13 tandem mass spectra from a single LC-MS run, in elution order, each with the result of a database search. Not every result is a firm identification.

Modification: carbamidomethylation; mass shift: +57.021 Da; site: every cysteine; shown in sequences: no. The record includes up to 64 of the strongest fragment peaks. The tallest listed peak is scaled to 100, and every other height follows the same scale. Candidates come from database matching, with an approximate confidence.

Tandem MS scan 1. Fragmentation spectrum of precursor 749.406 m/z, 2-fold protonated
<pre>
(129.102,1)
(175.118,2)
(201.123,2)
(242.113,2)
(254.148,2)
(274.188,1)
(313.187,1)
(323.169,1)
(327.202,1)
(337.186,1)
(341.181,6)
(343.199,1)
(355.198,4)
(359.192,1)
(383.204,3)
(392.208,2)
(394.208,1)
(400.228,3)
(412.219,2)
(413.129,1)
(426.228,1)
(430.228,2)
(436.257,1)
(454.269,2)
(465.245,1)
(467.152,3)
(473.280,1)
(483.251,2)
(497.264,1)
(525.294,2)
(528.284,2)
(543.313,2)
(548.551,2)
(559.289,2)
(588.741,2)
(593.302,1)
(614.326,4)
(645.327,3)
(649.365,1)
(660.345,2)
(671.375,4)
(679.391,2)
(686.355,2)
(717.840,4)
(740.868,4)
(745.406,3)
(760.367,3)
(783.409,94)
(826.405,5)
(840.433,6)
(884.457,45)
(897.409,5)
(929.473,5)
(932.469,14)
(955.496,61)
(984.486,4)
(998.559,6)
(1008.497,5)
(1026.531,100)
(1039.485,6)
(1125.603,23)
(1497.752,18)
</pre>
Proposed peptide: ISATVAATPASGAPAGR
Chance of being right: 99%
Taxon: Chlamydomonas reinhardtii
Measured neutral mass: 1496.797 Da
Order not shown by the fragments: I1-S2, A3-T4, A10-S11, G12-A13, P14-G16
Labelled peaks:
<pre>
(129.102,1) "n/a"
(175.118,2) "y1"
(201.123,2) "b2"
(242.113,2) "n/a"
(254.148,2) "b3-H2O"
(274.188,1) "n/a"
(313.187,1) "n/a"
(323.169,1) "n/a"
(327.202,1) "n/a"
(337.186,1) "n/a"
(341.181,6) "internal-AATP"
(343.199,1) "internal-ATVA"
(355.198,4) "b4-H2O"
(359.192,1) "internal-SATV"
(383.204,3) "y4-NH3"
(392.208,2) "y9 2+"
(394.208,1) "n/a"
(400.228,3) "y4"
(412.219,2) "n/a"
(413.129,1) "n/a"
(426.228,1) "n/a"
(430.228,2) "n/a"
(436.257,1) "n/a"
(454.269,2) "b5-H2O"
(465.245,1) "n/a"
(467.152,3) "n/a"
(473.280,1) "n/a"
(483.251,2) "n/a"
(497.264,1) "n/a"
(525.294,2) "n/a"
(528.284,2) "y6"
(543.313,2) "b6"
(548.551,2) "n/a"
(559.289,2) "n/a"
(588.741,2) "n/a"
(593.302,1) "n/a"
(614.326,4) "n/a"
(645.327,3) "n/a"
(649.365,1) "n/a"
(660.345,2) "n/a"
(671.375,4) "n/a"
(679.391,2) "n/a"
(686.355,2) "y8"
(717.840,4) "n/a"
(740.868,4) "n/a"
(745.406,3) "n/a"
(760.367,3) "n/a"
(783.409,94) "y9"
(826.405,5) "n/a"
(840.433,6) "n/a"
(884.457,45) "y10"
(897.409,5) "n/a"
(929.473,5) "n/a"
(932.469,14) "n/a"
(955.496,61) "y11"
(984.486,4) "n/a"
(998.559,6) "n/a"
(1008.497,5) "n/a"
(1026.531,100) "y12"
(1039.485,6) "n/a"
(1125.603,23) "y13"
(1497.752,18) "n/a"
</pre>

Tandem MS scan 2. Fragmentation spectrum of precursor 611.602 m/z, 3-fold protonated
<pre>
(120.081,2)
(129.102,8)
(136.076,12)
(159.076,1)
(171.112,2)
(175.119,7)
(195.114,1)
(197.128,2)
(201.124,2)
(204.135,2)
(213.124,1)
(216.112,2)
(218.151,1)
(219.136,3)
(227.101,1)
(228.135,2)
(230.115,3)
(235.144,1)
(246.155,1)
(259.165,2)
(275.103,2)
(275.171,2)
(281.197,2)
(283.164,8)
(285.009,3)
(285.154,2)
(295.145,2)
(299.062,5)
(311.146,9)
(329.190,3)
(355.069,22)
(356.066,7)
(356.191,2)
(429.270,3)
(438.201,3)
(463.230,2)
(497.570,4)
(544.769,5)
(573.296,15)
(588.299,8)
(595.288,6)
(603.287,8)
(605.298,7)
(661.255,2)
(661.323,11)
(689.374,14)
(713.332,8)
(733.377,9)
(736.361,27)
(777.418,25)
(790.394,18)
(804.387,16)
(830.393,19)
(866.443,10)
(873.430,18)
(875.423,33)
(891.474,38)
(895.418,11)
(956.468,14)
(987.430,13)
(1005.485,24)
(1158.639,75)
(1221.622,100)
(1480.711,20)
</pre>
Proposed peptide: YGESNYVM[Oxidation]HYPETAR
Chance of being right: 70%
Other contenders: none of these 30%
Measured neutral mass: 1831.784 Da
Labelled peaks:
<pre>
(120.081,2) "n/a"
(129.102,8) "n/a"
(136.076,12) "immonium Y"
(159.076,1) "n/a"
(171.112,2) "n/a"
(175.119,7) "y1"
(195.114,1) "n/a"
(197.128,2) "n/a"
(201.124,2) "n/a"
(204.135,2) "n/a"
(213.124,1) "n/a"
(216.112,2) "n/a"
(218.151,1) "n/a"
(219.136,3) "n/a"
(227.101,1) "n/a"
(228.135,2) "n/a"
(230.115,3) "y4-NH3 2+"
(235.144,1) "n/a"
(246.155,1) "y2"
(259.165,2) "n/a"
(275.103,2) "n/a"
(275.171,2) "n/a"
(281.197,2) "n/a"
(283.164,8) "n/a"
(285.009,3) "n/a"
(285.154,2) "n/a"
(295.145,2) "n/a"
(299.062,5) "n/a"
(311.146,9) "n/a"
(329.190,3) "y3-H2O"
(355.069,22) "n/a"
(356.066,7) "n/a"
(356.191,2) "n/a"
(429.270,3) "n/a"
(438.201,3) "n/a"
(463.230,2) "n/a"
(497.570,4) "n/a"
(544.769,5) "n/a"
(573.296,15) "y5"
(588.299,8) "n/a"
(595.288,6) "n/a"
(603.287,8) "n/a"
(605.298,7) "n/a"
(661.255,2) "n/a"
(661.323,11) "n/a"
(689.374,14) "n/a"
(713.332,8) "n/a"
(733.377,9) "n/a"
(736.361,27) "y6"
(777.418,25) "n/a"
(790.394,18) "n/a"
(804.387,16) "n/a"
(830.393,19) "n/a"
(866.443,10) "n/a"
(873.430,18) "y7"
(875.423,33) "n/a"
(891.474,38) "n/a"
(895.418,11) "n/a"
(956.468,14) "n/a"
(987.430,13) "n/a"
(1005.485,24) "n/a"
(1158.639,75) "n/a"
(1221.622,100) "n/a"
(1480.711,20) "n/a"
</pre>

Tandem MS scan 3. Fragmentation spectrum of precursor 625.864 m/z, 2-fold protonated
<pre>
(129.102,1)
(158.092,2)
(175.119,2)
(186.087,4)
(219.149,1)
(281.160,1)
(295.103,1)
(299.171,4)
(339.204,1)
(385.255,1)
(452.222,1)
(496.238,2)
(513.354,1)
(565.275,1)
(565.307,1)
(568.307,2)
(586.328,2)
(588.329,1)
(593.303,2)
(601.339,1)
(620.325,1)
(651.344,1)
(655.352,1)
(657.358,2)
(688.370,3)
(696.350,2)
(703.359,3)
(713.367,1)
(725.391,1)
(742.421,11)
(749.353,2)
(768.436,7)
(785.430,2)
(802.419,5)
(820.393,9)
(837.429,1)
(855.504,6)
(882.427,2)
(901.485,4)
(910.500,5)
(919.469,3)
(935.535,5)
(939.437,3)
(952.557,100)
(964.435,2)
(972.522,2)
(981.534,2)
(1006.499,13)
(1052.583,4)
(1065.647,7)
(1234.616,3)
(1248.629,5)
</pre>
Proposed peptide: NALPIDNKPIR
Chance of being right: 99%
Taxon: Chlamydomonas reinhardtii
Measured neutral mass: 1249.713 Da
Order not shown by the fragments: N1-A2, D6-N7, P9-I10
Labelled peaks:
<pre>
(129.102,1) "n/a"
(158.092,2) "a2"
(175.119,2) "y1"
(186.087,4) "b2"
(219.149,1) "n/a"
(281.160,1) "b3-H2O"
(295.103,1) "n/a"
(299.171,4) "b3"
(339.204,1) "n/a"
(385.255,1) "y3"
(452.222,1) "n/a"
(496.238,2) "n/a"
(513.354,1) "y4"
(565.275,1) "n/a"
(565.307,1) "n/a"
(568.307,2) "internal-PIDNK"
(586.328,2) "n/a"
(588.329,1) "n/a"
(593.303,2) "n/a"
(601.339,1) "n/a"
(620.325,1) "n/a"
(651.344,1) "n/a"
(655.352,1) "n/a"
(657.358,2) "n/a"
(688.370,3) "n/a"
(696.350,2) "n/a"
(703.359,3) "n/a"
(713.367,1) "n/a"
(725.391,1) "y6-NH3"
(742.421,11) "y6"
(749.353,2) "n/a"
(768.436,7) "n/a"
(785.430,2) "n/a"
(802.419,5) "n/a"
(820.393,9) "n/a"
(837.429,1) "n/a"
(855.504,6) "y7"
(882.427,2) "n/a"
(901.485,4) "n/a"
(910.500,5) "n/a"
(919.469,3) "n/a"
(935.535,5) "y8-NH3"
(939.437,3) "n/a"
(952.557,100) "y8"
(964.435,2) "n/a"
(972.522,2) "n/a"
(981.534,2) "n/a"
(1006.499,13) "n/a"
(1052.583,4) "n/a"
(1065.647,7) "y9"
(1234.616,3) "n/a"
(1248.629,5) "n/a"
</pre>

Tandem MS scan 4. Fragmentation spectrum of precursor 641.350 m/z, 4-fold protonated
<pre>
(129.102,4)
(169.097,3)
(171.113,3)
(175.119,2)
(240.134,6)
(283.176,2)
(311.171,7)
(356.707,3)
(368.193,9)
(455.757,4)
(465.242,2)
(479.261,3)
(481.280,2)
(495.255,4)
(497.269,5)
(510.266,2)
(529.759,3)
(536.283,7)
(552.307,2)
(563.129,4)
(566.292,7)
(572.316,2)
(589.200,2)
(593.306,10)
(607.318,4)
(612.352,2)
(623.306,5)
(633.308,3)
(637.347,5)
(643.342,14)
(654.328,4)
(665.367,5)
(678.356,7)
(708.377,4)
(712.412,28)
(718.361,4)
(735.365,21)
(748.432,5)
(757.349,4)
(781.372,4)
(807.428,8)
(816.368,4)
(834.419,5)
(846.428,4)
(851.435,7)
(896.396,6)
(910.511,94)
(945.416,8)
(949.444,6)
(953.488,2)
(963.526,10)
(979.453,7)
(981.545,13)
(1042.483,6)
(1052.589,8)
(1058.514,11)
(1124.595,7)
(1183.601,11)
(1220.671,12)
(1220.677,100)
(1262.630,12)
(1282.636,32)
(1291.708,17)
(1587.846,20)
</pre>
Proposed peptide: VAAPSAPAAAPAPAQAPAAAPTPARPGSK
Chance of being right: 90%
Taxon: Chlamydomonas reinhardtii
Measured neutral mass: 2561.371 Da
Order not shown by the fragments: V1-A2, A3-A6, P7-A8, P11-A12, P13-Q15, P17-A18, P21-T22, P23-K29
Labelled peaks:
<pre>
(129.102,4) "y1-H2O"
(169.097,3) "internal-AP"
(171.113,3) "b2"
(175.119,2) "n/a"
(240.134,6) "internal-AAP"
(283.176,2) "n/a"
(311.171,7) "internal-APAA"
(356.707,3) "y7 2+"
(368.193,9) "internal-APAQ"
(455.757,4) "y9 2+"
(465.242,2) "internal-PAPAQ"
(479.261,3) "b6-H2O"
(481.280,2) "n/a"
(495.255,4) "internal-PSAPAA"
(497.269,5) "b6"
(510.266,2) "n/a"
(529.759,3) "n/a"
(536.283,7) "internal-PAPAQA"
(552.307,2) "n/a"
(563.129,4) "n/a"
(566.292,7) "n/a"
(572.316,2) "n/a"
(589.200,2) "n/a"
(593.306,10) "n/a"
(607.318,4) "n/a"
(612.352,2) "n/a"
(623.306,5) "n/a"
(633.308,3) "n/a"
(637.347,5) "y14-H2O 2+"
(643.342,14) "n/a"
(654.328,4) "n/a"
(665.367,5) "b8"
(678.356,7) "n/a"
(708.377,4) "n/a"
(712.412,28) "y7"
(718.361,4) "n/a"
(735.365,21) "n/a"
(748.432,5) "n/a"
(757.349,4) "n/a"
(781.372,4) "n/a"
(807.428,8) "b10"
(816.368,4) "n/a"
(834.419,5) "n/a"
(846.428,4) "n/a"
(851.435,7) "n/a"
(896.396,6) "n/a"
(910.511,94) "y9"
(945.416,8) "n/a"
(949.444,6) "n/a"
(953.488,2) "n/a"
(963.526,10) "y10-H2O"
(979.453,7) "n/a"
(981.545,13) "y10"
(1042.483,6) "n/a"
(1052.589,8) "y11"
(1058.514,11) "n/a"
(1124.595,7) "n/a"
(1183.601,11) "n/a"
(1220.671,12) "n/a"
(1220.677,100) "y13"
(1262.630,12) "n/a"
(1282.636,32) "n/a"
(1291.708,17) "y14"
(1587.846,20) "y17"
</pre>

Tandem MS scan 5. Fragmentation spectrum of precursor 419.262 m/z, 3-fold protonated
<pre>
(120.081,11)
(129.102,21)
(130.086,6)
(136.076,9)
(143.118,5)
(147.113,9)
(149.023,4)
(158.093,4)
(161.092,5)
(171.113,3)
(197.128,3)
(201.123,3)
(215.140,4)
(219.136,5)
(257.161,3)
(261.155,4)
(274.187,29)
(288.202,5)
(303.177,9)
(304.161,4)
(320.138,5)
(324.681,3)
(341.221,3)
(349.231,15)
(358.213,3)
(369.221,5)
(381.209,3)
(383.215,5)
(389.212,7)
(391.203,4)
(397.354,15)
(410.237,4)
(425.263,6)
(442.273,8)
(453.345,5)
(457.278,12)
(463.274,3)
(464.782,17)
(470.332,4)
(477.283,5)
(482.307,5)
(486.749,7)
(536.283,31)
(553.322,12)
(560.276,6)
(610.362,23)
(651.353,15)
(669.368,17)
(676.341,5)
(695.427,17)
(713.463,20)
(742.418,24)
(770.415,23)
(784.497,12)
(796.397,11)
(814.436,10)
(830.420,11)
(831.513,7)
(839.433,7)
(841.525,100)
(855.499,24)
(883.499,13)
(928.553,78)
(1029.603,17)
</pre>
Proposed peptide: LLTSGASRPLIK
Chance of being right: 99%
Taxon: Chlamydomonas reinhardtii
Measured neutral mass: 1254.764 Da
Order not shown by the fragments: S7-R8
Labelled peaks:
<pre>
(120.081,11) "n/a"
(129.102,21) "y1-H2O"
(130.086,6) "y1-NH3"
(136.076,9) "n/a"
(143.118,5) "n/a"
(147.113,9) "y1"
(149.023,4) "n/a"
(158.093,4) "n/a"
(161.092,5) "n/a"
(171.113,3) "n/a"
(197.128,3) "n/a"
(201.123,3) "n/a"
(215.140,4) "n/a"
(219.136,5) "n/a"
(257.161,3) "n/a"
(261.155,4) "n/a"
(274.187,29) "n/a"
(288.202,5) "n/a"
(303.177,9) "n/a"
(304.161,4) "n/a"
(320.138,5) "n/a"
(324.681,3) "n/a"
(341.221,3) "n/a"
(349.231,15) "n/a"
(358.213,3) "n/a"
(369.221,5) "n/a"
(381.209,3) "n/a"
(383.215,5) "n/a"
(389.212,7) "n/a"
(391.203,4) "n/a"
(397.354,15) "n/a"
(410.237,4) "n/a"
(425.263,6) "n/a"
(442.273,8) "n/a"
(453.345,5) "n/a"
(457.278,12) "n/a"
(463.274,3) "n/a"
(464.782,17) "y9 2+"
(470.332,4) "y4"
(477.283,5) "n/a"
(482.307,5) "n/a"
(486.749,7) "n/a"
(536.283,31) "n/a"
(553.322,12) "n/a"
(560.276,6) "n/a"
(610.362,23) "n/a"
(651.353,15) "n/a"
(669.368,17) "n/a"
(676.341,5) "n/a"
(695.427,17) "n/a"
(713.463,20) "y6"
(742.418,24) "n/a"
(770.415,23) "n/a"
(784.497,12) "y7"
(796.397,11) "n/a"
(814.436,10) "n/a"
(830.420,11) "n/a"
(831.513,7) "n/a"
(839.433,7) "n/a"
(841.525,100) "y8"
(855.499,24) "a9"
(883.499,13) "b9"
(928.553,78) "y9"
(1029.603,17) "y10"
</pre>

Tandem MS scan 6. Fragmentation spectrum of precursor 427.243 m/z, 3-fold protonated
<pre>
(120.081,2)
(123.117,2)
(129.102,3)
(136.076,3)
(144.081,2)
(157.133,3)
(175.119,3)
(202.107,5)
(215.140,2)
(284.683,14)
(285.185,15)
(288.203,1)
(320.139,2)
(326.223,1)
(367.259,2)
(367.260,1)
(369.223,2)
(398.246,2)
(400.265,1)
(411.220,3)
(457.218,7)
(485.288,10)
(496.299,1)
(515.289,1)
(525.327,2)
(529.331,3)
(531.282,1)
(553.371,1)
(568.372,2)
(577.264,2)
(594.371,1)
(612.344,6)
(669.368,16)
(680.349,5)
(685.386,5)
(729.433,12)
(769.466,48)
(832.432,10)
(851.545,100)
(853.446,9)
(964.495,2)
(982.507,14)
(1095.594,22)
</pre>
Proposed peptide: ALLEGVGDRPPR
Chance of being right: 75%
Other contenders: none of these 25%
Measured neutral mass: 1278.707 Da
Labelled peaks:
<pre>
(120.081,2) "n/a"
(123.117,2) "n/a"
(129.102,3) "n/a"
(136.076,3) "n/a"
(144.081,2) "n/a"
(157.133,3) "a2"
(175.119,3) "y1"
(202.107,5) "n/a"
(215.140,2) "n/a"
(284.683,14) "n/a"
(285.185,15) "n/a"
(288.203,1) "n/a"
(320.139,2) "n/a"
(326.223,1) "n/a"
(367.259,2) "n/a"
(367.260,1) "n/a"
(369.223,2) "y3"
(398.246,2) "n/a"
(400.265,1) "n/a"
(411.220,3) "n/a"
(457.218,7) "n/a"
(485.288,10) "n/a"
(496.299,1) "n/a"
(515.289,1) "n/a"
(525.327,2) "y4"
(529.331,3) "n/a"
(531.282,1) "n/a"
(553.371,1) "n/a"
(568.372,2) "n/a"
(577.264,2) "n/a"
(594.371,1) "n/a"
(612.344,6) "n/a"
(669.368,16) "n/a"
(680.349,5) "y6-NH3"
(685.386,5) "n/a"
(729.433,12) "n/a"
(769.466,48) "n/a"
(832.432,10) "n/a"
(851.545,100) "n/a"
(853.446,9) "n/a"
(964.495,2) "y9-H2O"
(982.507,14) "y9"
(1095.594,22) "y10"
</pre>

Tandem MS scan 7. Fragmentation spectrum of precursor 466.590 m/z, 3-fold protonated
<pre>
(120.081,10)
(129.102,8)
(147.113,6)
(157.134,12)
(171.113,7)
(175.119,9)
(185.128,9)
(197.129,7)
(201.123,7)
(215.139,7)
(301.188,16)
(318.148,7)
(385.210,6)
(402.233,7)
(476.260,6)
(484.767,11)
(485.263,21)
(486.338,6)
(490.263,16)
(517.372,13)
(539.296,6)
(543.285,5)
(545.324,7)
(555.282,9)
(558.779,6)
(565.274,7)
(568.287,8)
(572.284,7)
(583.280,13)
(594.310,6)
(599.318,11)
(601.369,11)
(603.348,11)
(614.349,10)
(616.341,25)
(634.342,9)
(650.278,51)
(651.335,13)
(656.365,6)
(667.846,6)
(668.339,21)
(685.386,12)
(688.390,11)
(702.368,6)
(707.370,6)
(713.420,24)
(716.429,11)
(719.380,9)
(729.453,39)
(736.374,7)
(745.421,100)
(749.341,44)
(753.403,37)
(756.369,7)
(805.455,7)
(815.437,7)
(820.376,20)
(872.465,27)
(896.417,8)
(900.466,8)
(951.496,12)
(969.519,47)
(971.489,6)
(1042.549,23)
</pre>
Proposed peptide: ELIAAFHQNNIK
Chance of being right: 90%
Taxon: Chlamydomonas reinhardtii
Measured neutral mass: 1396.748 Da
Order not shown by the fragments: E1-I3, Q8-I11
Labelled peaks:
<pre>
(120.081,10) "immonium F"
(129.102,8) "y1-H2O"
(147.113,6) "y1"
(157.134,12) "n/a"
(171.113,7) "n/a"
(175.119,9) "n/a"
(185.128,9) "n/a"
(197.129,7) "n/a"
(201.123,7) "n/a"
(215.139,7) "a2"
(301.188,16) "n/a"
(318.148,7) "n/a"
(385.210,6) "n/a"
(402.233,7) "n/a"
(476.260,6) "n/a"
(484.767,11) "n/a"
(485.263,21) "n/a"
(486.338,6) "n/a"
(490.263,16) "n/a"
(517.372,13) "n/a"
(539.296,6) "n/a"
(543.285,5) "n/a"
(545.324,7) "n/a"
(555.282,9) "n/a"
(558.779,6) "n/a"
(565.274,7) "n/a"
(568.287,8) "n/a"
(572.284,7) "n/a"
(583.280,13) "n/a"
(594.310,6) "n/a"
(599.318,11) "y5-NH3"
(601.369,11) "n/a"
(603.348,11) "n/a"
(614.349,10) "n/a"
(616.341,25) "y5"
(634.342,9) "n/a"
(650.278,51) "n/a"
(651.335,13) "n/a"
(656.365,6) "n/a"
(667.846,6) "n/a"
(668.339,21) "n/a"
(685.386,12) "n/a"
(688.390,11) "n/a"
(702.368,6) "n/a"
(707.370,6) "n/a"
(713.420,24) "n/a"
(716.429,11) "n/a"
(719.380,9) "n/a"
(729.453,39) "n/a"
(736.374,7) "y6-NH3"
(745.421,100) "n/a"
(749.341,44) "n/a"
(753.403,37) "y6"
(756.369,7) "n/a"
(805.455,7) "n/a"
(815.437,7) "n/a"
(820.376,20) "n/a"
(872.465,27) "n/a"
(896.417,8) "n/a"
(900.466,8) "y7"
(951.496,12) "n/a"
(969.519,47) "n/a"
(971.489,6) "y8"
(1042.549,23) "y9"
</pre>

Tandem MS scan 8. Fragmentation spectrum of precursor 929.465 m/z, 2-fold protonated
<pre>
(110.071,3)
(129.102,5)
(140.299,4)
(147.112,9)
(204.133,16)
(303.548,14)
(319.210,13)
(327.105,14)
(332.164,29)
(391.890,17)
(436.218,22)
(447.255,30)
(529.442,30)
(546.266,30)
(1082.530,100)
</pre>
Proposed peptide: LAM[Oxidation]LAM[Oxidation]LGYGAQAVMTGK
Chance of being right: 90%
Measured neutral mass: 1856.915 Da
Order not shown by the fragments: L1-M3, L4-L7, G8-V14, M15-T16
Labelled peaks:
<pre>
(110.071,3) "n/a"
(129.102,5) "y1-H2O"
(140.299,4) "n/a"
(147.112,9) "y1"
(204.133,16) "y2"
(303.548,14) "n/a"
(319.210,13) "n/a"
(327.105,14) "n/a"
(332.164,29) "b3"
(391.890,17) "n/a"
(436.218,22) "y4"
(447.255,30) "n/a"
(529.442,30) "n/a"
(546.266,30) "n/a"
(1082.530,100) "y11"
</pre>

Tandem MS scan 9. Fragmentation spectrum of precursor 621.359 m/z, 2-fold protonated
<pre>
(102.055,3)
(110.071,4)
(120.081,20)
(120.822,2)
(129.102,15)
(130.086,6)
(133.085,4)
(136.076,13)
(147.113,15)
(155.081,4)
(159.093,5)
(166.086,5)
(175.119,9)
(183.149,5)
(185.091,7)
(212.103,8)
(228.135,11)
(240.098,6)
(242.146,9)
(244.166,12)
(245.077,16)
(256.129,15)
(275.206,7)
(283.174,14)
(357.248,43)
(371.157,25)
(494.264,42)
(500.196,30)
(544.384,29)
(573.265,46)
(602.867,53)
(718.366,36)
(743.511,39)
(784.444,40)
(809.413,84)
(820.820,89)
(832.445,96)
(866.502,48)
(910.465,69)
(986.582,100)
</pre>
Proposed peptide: unassigned
Measured neutral mass: 1240.703 Da

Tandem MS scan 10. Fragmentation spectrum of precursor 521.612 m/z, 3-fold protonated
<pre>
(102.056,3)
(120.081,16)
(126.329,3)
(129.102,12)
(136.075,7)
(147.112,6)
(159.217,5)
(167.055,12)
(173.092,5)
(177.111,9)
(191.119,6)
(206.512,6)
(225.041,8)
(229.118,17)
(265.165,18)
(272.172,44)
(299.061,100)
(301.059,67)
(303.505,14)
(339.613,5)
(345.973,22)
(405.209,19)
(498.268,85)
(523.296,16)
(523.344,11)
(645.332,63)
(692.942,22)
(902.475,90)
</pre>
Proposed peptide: IDLTAFEKFPEPR
Chance of being right: 90%
Taxon: Chlamydomonas reinhardtii
Measured neutral mass: 1561.814 Da
Order not shown by the fragments: I1-D2, L3-F6, E7-K8, P10-E11, P12-R13
Labelled peaks:
<pre>
(102.056,3) "immonium E"
(120.081,16) "immonium F"
(126.329,3) "n/a"
(129.102,12) "n/a"
(136.075,7) "n/a"
(147.112,6) "n/a"
(159.217,5) "n/a"
(167.055,12) "n/a"
(173.092,5) "internal-TA"
(177.111,9) "n/a"
(191.119,6) "n/a"
(206.512,6) "n/a"
(225.041,8) "n/a"
(229.118,17) "b2"
(265.165,18) "n/a"
(272.172,44) "y2"
(299.061,100) "n/a"
(301.059,67) "n/a"
(303.505,14) "n/a"
(339.613,5) "n/a"
(345.973,22) "n/a"
(405.209,19) "n/a"
(498.268,85) "y4"
(523.296,16) "n/a"
(523.344,11) "n/a"
(645.332,63) "y5"
(692.942,22) "n/a"
(902.475,90) "y7"
</pre>

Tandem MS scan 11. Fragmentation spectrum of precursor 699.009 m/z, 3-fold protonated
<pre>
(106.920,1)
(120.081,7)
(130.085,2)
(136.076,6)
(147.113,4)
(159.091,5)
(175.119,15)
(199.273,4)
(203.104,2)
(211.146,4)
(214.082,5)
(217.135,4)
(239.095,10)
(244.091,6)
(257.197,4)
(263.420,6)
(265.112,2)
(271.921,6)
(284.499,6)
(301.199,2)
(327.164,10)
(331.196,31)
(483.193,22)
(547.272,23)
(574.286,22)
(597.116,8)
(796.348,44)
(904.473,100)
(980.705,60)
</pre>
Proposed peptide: IATEM[Oxidation]CLLDQPFLTDPSK
Chance of being right: 90%
Measured neutral mass: 2094.005 Da
Order not shown by the fragments: I1-L8, D9-Q10, P11-L13, T14-D15, P16-S17
Labelled peaks:
<pre>
(106.920,1) "n/a"
(120.081,7) "immonium F"
(130.085,2) "y1-NH3"
(136.076,6) "n/a"
(147.113,4) "y1"
(159.091,5) "n/a"
(175.119,15) "n/a"
(199.273,4) "n/a"
(203.104,2) "n/a"
(211.146,4) "n/a"
(214.082,5) "n/a"
(217.135,4) "n/a"
(239.095,10) "n/a"
(244.091,6) "internal-DQ"
(257.197,4) "n/a"
(263.420,6) "n/a"
(265.112,2) "n/a"
(271.921,6) "n/a"
(284.499,6) "n/a"
(301.199,2) "n/a"
(327.164,10) "n/a"
(331.196,31) "y3"
(483.193,22) "n/a"
(547.272,23) "y5"
(574.286,22) "y10 2+"
(597.116,8) "n/a"
(796.348,44) "n/a"
(904.473,100) "y8"
(980.705,60) "n/a"
</pre>

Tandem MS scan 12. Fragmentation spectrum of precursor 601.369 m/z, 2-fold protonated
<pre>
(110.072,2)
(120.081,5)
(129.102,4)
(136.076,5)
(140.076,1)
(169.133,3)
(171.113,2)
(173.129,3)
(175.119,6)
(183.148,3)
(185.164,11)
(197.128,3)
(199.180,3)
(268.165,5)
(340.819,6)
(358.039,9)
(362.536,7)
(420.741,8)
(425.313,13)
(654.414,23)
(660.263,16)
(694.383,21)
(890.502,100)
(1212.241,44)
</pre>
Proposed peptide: VLVPVAFTLSR
Chance of being right: 25%
Other contenders: none of these 75%
Measured neutral mass: 1200.723 Da
Labelled peaks:
<pre>
(110.072,2) "n/a"
(120.081,5) "immonium F"
(129.102,4) "n/a"
(136.076,5) "n/a"
(140.076,1) "n/a"
(169.133,3) "internal-VP-CO"
(171.113,2) "internal-VA"
(173.129,3) "n/a"
(175.119,6) "y1"
(183.148,3) "n/a"
(185.164,11) "a2"
(197.128,3) "internal-VP"
(199.180,3) "n/a"
(268.165,5) "internal-PVA"
(340.819,6) "n/a"
(358.039,9) "n/a"
(362.536,7) "n/a"
(420.741,8) "n/a"
(425.313,13) "n/a"
(654.414,23) "n/a"
(660.263,16) "n/a"
(694.383,21) "y6"
(890.502,100) "y8"
(1212.241,44) "n/a"
</pre>

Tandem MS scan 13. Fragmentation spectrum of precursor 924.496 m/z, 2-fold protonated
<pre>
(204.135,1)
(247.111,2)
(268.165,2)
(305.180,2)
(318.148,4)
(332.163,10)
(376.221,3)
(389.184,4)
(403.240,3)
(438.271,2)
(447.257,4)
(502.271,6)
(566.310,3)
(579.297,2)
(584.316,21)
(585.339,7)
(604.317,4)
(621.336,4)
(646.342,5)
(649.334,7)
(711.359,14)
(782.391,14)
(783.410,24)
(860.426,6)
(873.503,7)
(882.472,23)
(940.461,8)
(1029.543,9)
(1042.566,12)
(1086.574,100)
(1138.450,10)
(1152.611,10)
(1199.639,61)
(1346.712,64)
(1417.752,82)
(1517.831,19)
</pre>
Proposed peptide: LAM[Oxidation]VAFLGFVAQHAATGK
Chance of being right: 99%
Measured neutral mass: 1846.977 Da
Order not shown by the fragments: L1-M3, A11-Q12, G17-K18
Labelled peaks:
<pre>
(204.135,1) "y2"
(247.111,2) "internal-M[Oxidation]V"
(268.165,2) "b3-CH4SO"
(305.180,2) "y3"
(318.148,4) "internal-AM[Oxidation]V"
(332.163,10) "b3"
(376.221,3) "y4"
(389.184,4) "internal-AM[Oxidation]VA"
(403.240,3) "n/a"
(438.271,2) "b5-CH4SO"
(447.257,4) "y5"
(502.271,6) "b5"
(566.310,3) "y6-H2O"
(579.297,2) "n/a"
(584.316,21) "y6"
(585.339,7) "b6-CH4SO"
(604.317,4) "n/a"
(621.336,4) "n/a"
(646.342,5) "n/a"
(649.334,7) "b6"
(711.359,14) "n/a"
(782.391,14) "n/a"
(783.410,24) "y8"
(860.426,6) "n/a"
(873.503,7) "n/a"
(882.472,23) "y9"
(940.461,8) "n/a"
(1029.543,9) "y10"
(1042.566,12) "n/a"
(1086.574,100) "y11"
(1138.450,10) "n/a"
(1152.611,10) "n/a"
(1199.639,61) "y12"
(1346.712,64) "y13"
(1417.752,82) "y14"
(1517.831,19) "n/a"
</pre>

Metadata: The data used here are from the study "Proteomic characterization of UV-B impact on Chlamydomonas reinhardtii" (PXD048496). Sample from Chlamydomonas reinhardtii. Sample details: material: cells, membrane-enriched pellet; treatment: UV-B; time: 16 h; medium: High Salt Medium. The digestion used trypsin. The data come from Q Exactive HF.